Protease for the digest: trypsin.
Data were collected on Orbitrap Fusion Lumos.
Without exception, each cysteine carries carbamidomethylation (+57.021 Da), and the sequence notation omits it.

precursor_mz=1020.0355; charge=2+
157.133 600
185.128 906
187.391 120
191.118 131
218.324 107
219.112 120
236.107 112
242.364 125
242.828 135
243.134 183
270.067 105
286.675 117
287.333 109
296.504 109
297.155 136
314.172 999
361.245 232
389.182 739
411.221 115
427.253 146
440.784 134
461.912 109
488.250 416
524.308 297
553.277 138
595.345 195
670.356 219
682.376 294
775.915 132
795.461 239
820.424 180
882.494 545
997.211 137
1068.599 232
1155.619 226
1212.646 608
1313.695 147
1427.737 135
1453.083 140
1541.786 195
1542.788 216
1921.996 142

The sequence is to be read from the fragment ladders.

Precursor record: m/z 1020.0355 | charge 2+ | neutral mass 2038.056 Da.

y-ion series, C-terminus onward, starting at 19.018 (water plus a proton):
y? 361.245: +342.227 = residues left unassigned
y? 524.308: +163.063 = Y
y? 595.345: +71.037 = A
y? 682.376: +87.031 = S
y? 795.461: +113.085 = L/I
y? 882.494: +87.033 = S
y? 1068.599: +186.105 = a gap (could be S + V, in either order)
y? 1155.619: +87.020 = S
y? 1212.646: +57.027 = G
y? 1313.695: +101.049 = T
y? 1427.737: +114.042 = N
y? 1541.786: +114.049 = N
Intact peptide (MH+) less the final y ion: 497.28 = residues left unassigned

b-ion ladder, read starting at the N-terminus, from a single proton (1.007):
b2 185.128: +184.121 = a gap (could be A + L/I, in either order)
b3 314.172: +129.044 = E
b4 427.253: +113.081 = L/I

The complement of y 1541.786 lies 71.03 from b 427.253: A

Combined: [gap 184.121]ELANNTGS[gap 186.105]SLSAY[gap 342.227]. These steps give only the mass of each gap. Read L as L or I.

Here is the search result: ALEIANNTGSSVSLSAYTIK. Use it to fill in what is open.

The gap of 184.121 is AL, calculated 184.121.
The gap of 186.105 is SV, calculated 186.100.
The gap of 342.227 is TIK, calculated 342.227.
Its calculated mass is 2038.058 Da, and the precursor gives 2038.056.

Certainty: 99%
Assignments: 314.172 b3 | 185.128 b2 | 1212.646 y12 | 157.133 a2 | 882.494 y8 | 524.308 y4 | 682.376 y6 | 795.461 y7 | 361.245 y3 | 1068.599 y10 | 1155.619 y11 | 1542.788 y15 13C | 1541.786 y15 | 595.345 y5 | 243.134 int. LE | 1313.695 y13 | 427.253 b4 | 1427.737 y14